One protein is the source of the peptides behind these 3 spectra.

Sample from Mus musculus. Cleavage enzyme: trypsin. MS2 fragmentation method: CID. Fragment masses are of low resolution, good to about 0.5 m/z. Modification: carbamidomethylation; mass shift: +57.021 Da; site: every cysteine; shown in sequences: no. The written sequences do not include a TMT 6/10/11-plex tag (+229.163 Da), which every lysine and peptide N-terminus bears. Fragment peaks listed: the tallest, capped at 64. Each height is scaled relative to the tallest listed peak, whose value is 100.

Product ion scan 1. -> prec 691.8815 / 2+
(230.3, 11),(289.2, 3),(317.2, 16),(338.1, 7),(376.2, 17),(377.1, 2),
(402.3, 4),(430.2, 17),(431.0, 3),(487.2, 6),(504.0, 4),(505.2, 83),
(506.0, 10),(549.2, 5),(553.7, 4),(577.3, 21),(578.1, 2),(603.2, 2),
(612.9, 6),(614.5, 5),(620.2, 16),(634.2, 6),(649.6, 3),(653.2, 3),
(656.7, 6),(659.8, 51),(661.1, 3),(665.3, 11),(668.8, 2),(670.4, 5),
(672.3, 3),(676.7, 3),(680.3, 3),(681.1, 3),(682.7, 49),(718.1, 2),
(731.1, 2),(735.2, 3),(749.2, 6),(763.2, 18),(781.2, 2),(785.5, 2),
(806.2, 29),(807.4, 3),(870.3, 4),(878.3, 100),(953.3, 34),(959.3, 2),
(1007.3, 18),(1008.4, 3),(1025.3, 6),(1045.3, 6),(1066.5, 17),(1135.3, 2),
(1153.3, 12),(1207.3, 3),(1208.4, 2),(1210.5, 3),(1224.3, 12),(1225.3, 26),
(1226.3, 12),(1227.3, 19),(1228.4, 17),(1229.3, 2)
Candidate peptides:
* SLFGEDEK [0.99]
What each peak is: 317.2 b1, 376.2 y1, 377.1 y1 iso1, 402.3 a2, 430.2 b2, 431.0 b2 iso1, 487.2 y2-H2O, 505.2 y2, 506.0 y2 iso1, 549.2 a3, 577.3 b3, 578.1 b3 iso1, 603.2 y3-NH3, 620.2 y3, 634.2 b4, 682.7 precursor-H2O++, 731.1 y4-H2O, 749.2 y4, 763.2 b5, 806.2 y5, 807.4 y5 iso1, 878.3 b6, 953.3 y6, 1007.3 b7, 1008.4 b7 iso1, 1066.5 y7

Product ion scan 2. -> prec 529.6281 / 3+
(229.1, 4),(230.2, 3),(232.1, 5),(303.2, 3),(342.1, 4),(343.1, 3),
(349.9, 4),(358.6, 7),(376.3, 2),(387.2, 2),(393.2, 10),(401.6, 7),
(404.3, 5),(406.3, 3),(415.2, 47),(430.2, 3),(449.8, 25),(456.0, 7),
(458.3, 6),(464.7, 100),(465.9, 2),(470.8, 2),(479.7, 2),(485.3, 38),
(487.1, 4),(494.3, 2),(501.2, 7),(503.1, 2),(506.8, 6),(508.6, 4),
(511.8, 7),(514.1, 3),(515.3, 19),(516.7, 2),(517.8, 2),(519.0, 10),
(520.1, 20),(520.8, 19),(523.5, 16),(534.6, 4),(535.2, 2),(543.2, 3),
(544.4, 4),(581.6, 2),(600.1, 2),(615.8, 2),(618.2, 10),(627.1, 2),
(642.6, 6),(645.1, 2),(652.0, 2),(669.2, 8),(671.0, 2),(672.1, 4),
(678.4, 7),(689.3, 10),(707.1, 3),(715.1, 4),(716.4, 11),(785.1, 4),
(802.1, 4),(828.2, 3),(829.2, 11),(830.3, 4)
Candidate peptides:
* GDGNVLIAVDTAGR [0.99]
What each peak is: 232.1 y2, 303.2 y3, 404.3 y4, 458.3 y9++, 485.3 b8++, 519.0 y5, 523.5 precursor-H2O+++, 618.2 y6, 669.2 b12-H2O++, 689.3 y7

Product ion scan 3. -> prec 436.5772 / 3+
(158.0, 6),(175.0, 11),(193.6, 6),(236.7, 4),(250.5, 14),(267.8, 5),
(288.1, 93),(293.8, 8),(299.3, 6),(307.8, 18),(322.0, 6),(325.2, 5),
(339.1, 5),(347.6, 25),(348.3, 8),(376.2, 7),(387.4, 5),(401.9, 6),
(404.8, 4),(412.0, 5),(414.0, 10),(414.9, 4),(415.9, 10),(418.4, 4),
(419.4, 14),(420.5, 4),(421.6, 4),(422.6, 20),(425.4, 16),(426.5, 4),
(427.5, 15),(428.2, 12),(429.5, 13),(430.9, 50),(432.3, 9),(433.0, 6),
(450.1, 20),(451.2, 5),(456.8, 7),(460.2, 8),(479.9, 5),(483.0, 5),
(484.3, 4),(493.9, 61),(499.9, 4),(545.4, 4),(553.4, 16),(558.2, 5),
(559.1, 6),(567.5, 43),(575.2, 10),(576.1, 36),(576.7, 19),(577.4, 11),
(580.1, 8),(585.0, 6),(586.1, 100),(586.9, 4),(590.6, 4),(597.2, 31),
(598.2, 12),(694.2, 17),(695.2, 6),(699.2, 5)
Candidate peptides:
* RNNPFQFR [0.99]
What each peak is: 175.0 y1, 250.5 b2++, 307.8 b3++, 322.0 y2, 404.8 y6++, 429.5 b5++, 430.9 precursor-H2O+++, 450.1 y3, 451.2 y3 iso1, 493.9 b6++, 567.5 b7++, 586.1 a3, 597.2 y4, 598.2 y4 iso1, 694.2 y5, 695.2 y5 iso1

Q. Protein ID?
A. Cleavage and polyadenylation specificity factor subunit 2 (Cpsf2, O35218).

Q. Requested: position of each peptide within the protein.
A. GDGNVLIAVDTAGR (229-242), RNNPFQFR (299-306), SLFGEDEK (681-688).

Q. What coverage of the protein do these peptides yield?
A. Residues covered: 30; residues in the protein: 782; coverage: 4%.